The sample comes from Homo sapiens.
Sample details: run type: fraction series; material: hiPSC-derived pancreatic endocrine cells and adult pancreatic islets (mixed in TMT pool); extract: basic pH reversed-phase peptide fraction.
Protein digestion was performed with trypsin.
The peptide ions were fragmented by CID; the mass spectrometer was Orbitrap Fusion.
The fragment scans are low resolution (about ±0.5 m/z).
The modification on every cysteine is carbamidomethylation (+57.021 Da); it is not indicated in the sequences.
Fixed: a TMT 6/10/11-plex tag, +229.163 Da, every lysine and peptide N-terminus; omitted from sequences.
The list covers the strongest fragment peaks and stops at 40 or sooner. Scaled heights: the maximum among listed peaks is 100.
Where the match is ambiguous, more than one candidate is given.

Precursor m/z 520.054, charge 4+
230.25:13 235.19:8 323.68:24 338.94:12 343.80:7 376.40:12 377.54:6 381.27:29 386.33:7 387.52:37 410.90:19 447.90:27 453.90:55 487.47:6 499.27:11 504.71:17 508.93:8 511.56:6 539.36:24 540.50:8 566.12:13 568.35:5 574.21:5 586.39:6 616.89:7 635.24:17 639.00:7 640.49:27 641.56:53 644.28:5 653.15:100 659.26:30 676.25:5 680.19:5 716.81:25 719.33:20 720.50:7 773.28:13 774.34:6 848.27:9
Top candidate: SISSDEVKPHYK
Match probability: 99%
Mods: only the fixed ones
Chemical formula: C85[13C]12H156N19[15N]3O27
Calculated monoisotopic mass: 2076.1824 Da
Share of listed intensity explained: 56%
Backbone bonds with an ion: 7 of 11
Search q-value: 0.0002
Neutral mass: 2076.187 Da
Identified fragments: y3++ at 338.94, y1 at 376.40, y4++ at 387.52, y6+++ at 410.90, y7+++ at 453.90, b3-H2O at 499.27, y2 at 539.36, y2 iso1 at 540.50, y5++ at 566.12, b4-H2O at 586.39, b8++ at 653.15, y3-NH3 at 659.26, y3 at 676.25, y7++ at 680.19, b5 at 719.33, b5 iso1 at 720.50, y4 at 773.28, y4 iso1 at 774.34, b6 at 848.27